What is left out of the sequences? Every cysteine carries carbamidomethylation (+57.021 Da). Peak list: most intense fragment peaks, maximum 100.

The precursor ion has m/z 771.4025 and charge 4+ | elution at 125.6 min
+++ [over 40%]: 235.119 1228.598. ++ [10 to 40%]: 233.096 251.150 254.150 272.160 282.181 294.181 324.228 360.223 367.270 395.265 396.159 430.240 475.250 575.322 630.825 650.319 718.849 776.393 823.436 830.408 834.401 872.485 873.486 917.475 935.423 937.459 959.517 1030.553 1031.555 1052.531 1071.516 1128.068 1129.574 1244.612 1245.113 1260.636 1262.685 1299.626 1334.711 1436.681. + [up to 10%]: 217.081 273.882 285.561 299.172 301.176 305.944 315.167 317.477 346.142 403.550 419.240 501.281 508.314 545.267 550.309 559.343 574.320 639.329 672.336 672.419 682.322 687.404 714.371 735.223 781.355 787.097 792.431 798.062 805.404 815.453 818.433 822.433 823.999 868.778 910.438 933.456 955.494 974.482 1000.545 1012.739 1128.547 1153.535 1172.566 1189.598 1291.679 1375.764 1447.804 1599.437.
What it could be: {"SIAPILPHLAEEVYLHAPGHDQGETLFK": "90%"}
Mods: none
Precursor mass error: -3.7 ppm
Explained intensity: 32%
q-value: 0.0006
Taxon: Dicentrarchus labrax
Residues whose order the peaks leave open: S1-A3, P4-L6, P7-L15, P18-H20, Q22-E24, T25-L26, F27-K28
Explained peaks: b3-H2O at 254.15; b3 at 272.16; int. IAP at 282.18; y2 at 294.18; int. PIL at 324.23; int. IAPI at 395.27; int. PHLA at 419.24; y4 at 508.31; y12^2+ at 650.32; y13^2+ at 718.85; y7-NH3 at 805.40; y7 at 822.43; y8 at 937.46; y11 at 1228.60; y22^2+ at 1244.61; y22^2+ iso1 at 1245.11; y12 at 1299.63; y13 at 1436.68

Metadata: Sampled organism(s): Dicentrarchus labrax. The sample: material: liver; time: 85 days of feeding. Proteolysis: trypsin. The data come from Q Exactive.